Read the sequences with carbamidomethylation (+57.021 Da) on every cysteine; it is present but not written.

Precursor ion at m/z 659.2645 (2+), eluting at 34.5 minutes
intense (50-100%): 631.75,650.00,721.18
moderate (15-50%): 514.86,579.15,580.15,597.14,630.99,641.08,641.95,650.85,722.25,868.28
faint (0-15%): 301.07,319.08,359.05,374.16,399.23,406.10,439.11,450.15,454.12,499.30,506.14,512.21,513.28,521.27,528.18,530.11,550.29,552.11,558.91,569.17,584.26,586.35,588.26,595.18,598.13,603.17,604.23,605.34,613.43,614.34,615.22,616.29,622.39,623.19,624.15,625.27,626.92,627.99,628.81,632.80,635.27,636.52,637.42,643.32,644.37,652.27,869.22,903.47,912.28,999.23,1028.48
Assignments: 301.07 is b3-H2O, 319.08 is b3, 406.10 is y3, 450.15 is b4, 569.17 is a5, 579.15 is b5-H2O, 580.15 is y9++ or b5-NH3, 597.14 is b5, 598.13 is b5 isotope, 624.15 is y5, 630.99 is y10++, 650.00 is p-H2O++, 721.18 is y6, 722.25 is y6 isotope, 868.28 is y7, 869.22 is y7 isotope, 912.28 is b8, 999.23 is y8
Proposed peptide: GTCMFPSMCAR (very high)
Mods: only the fixed ones | Chemical formula: C52H84N16O16S4 | Theoretical neutral mass: 1316.5134 Da | Error: +0.8 ppm | Explained intensity: 52% | Stretches of unproven order: T2-C3, S7-M8, C9-R11

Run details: Sample details: run type: standard; material: synthetic tryptic peptide pool. Mass spectrometer Orbitrap Fusion ETD, fragmentation CID. Expect fragment mass errors of up to 0.5 m/z. Source: synthetic peptides.